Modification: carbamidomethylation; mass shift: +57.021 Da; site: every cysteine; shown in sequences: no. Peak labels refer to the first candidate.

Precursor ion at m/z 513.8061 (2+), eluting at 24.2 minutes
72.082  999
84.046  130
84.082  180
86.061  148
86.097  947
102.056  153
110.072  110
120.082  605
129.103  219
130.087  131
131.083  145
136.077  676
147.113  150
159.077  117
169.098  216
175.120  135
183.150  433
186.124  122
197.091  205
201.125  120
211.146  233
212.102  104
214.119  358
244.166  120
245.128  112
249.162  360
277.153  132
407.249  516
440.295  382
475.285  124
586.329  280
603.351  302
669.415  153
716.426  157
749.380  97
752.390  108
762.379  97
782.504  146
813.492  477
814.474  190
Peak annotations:
147.11 → y1 +K
475.29 → y5
603.35 → y6 +Q
716.43 → y7 +I
813.49 → y8 +P
407.25 → y8++
214.12 → b2 +VN
129.10 → y1-H2O
130.09 → y1-NH3
586.33 → y6-NH3
197.09 → b2-NH3
186.12 → a2
131.08 → internal AS-CO
159.08 → internal AS
183.15 → internal PI-CO
211.15 → internal PI
212.10 → internal NP
72.08 → imm. V
84.05 → imm. Q-NH3
84.08 → imm. K-NH3
86.10 → imm. L/I
Proposed peptide: VNPIQGLASK
Conf.: almost certain
Close rivals: none
Modifications: none; Molecular formula: C45H79N13O14; Error: +10.4 ppm; Explained intensity: 61%; Bonds covered: 5 of 9; Species: Homo sapiens; Precursor neutral mass: 1025.598 Da; Order not fixed by the main ion series: V1-N2, G6-S9

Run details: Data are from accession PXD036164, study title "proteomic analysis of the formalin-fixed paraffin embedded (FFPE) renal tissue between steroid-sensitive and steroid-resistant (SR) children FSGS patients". Species sampled: Homo sapiens. Pediatric focal segmental glomerulosclerosis patients were compared by steroid response to find proteins and pathways linked to steroid resistance. Formalin-fixed paraffin-embedded renal biopsies from steroid-sensitive and steroid-resistant patients were profiled by label-free LC-MS/MS proteomics. Sample conditions: material: kidney biopsy, formalin-fixed paraffin-embedded; clinical group: focal segmental glomerulosclerosis (children). Cleavage enzyme: trypsin. Instrument and fragmentation method: Q Exactive HF, HCD.